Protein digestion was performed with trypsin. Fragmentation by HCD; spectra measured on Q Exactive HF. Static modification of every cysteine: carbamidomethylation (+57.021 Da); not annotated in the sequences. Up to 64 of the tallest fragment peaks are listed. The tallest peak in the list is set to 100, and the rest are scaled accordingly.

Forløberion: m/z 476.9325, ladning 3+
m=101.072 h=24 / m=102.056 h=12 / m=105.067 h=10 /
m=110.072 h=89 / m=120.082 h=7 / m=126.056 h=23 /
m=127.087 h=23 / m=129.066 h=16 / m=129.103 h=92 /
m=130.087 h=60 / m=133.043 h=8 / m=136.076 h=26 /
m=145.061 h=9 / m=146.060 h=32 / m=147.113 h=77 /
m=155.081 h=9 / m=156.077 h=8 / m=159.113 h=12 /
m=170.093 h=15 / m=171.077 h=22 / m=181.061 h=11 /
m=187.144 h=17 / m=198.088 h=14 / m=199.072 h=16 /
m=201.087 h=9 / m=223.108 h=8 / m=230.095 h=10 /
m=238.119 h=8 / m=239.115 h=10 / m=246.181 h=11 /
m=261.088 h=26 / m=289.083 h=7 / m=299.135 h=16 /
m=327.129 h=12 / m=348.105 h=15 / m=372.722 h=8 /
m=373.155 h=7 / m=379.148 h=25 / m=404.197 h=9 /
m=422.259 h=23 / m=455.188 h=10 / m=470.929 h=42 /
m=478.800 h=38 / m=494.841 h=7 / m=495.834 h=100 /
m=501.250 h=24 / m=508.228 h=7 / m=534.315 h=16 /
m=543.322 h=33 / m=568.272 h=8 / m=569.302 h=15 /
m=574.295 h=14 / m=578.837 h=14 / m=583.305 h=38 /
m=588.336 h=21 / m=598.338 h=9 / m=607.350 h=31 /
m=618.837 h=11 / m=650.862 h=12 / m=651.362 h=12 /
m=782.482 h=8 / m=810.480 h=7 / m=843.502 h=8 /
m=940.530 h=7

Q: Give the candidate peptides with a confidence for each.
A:
  QSGAELVRPGTSVK (99%)

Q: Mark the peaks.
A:
101.072,a1+
102.056,imm. E
129.103,y1-H2O+
130.087,y1-NH3+
147.113,y1+
198.088,b2-H2O+
199.072,b2-NH3+
246.181,y2+
327.129,b4-NH3+
372.722,y7++
422.259,y8++
455.188,b5-H2O+
470.929,p-H2O+++
478.800,y9++
534.315,y10-H2O++
543.322,y10++
568.272,b6-H2O+
578.837,y11++
583.305,b12-H2O++
588.336,y6+
598.338,y12-H2O++
607.350,y12++
650.862,y13++
651.362,y13++ M+1
843.502,y8+

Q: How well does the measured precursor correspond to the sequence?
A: Calc. m/z 476.9317, error +1.7 ppm.

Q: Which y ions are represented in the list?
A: y1, y2, y6, y7, y8, y9, y10, y11, y12 and y13.